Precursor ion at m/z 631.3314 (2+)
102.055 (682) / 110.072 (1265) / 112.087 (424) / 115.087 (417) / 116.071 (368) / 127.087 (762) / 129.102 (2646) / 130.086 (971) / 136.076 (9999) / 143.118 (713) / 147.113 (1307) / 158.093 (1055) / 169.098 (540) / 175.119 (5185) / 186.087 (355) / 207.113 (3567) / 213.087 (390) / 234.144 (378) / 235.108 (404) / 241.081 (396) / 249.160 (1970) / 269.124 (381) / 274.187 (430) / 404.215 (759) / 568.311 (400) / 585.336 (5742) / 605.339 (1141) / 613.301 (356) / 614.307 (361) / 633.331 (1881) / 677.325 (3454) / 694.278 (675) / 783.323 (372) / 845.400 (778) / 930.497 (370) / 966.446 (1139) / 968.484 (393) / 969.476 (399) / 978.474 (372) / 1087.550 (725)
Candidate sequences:
1. YIERDPALER - very likely
Mods: none
Molecular formula: C55H88N16O18
Calculated monoisotopic mass: 1260.6463 Da
Error: +1.6 ppm
Bond coverage: 2 of 9
Protein match: ATP-dependent clp protease ATP-binding subunit (clpC, A0A6B9XNB8)
Taxon: Phaeodactylum tricornutum
Residues the ladder does not order: Y1-D5, P6-E9
Assignments: 102.055 -> E immonium | 112.087 -> R-NH3 immonium | 136.076 -> Y immonium | 158.093 -> y1-NH3 | 169.098 -> int. PA | 175.119 -> y1 | 213.087 -> int. DP | 249.160 -> a2 | 568.311 -> y5-NH3 | 585.336 -> y5 | 677.325 -> b5 | 968.484 -> y8-NH3 | 1087.550 -> b9

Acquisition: The sample analysed here came from Phaeodactylum tricornutum. Recorded for this sample: strain: Pt1 CCMP2561; material: cells; time: 7 days. Digested with trypsin. These are HCD spectra acquired on Q Exactive HF.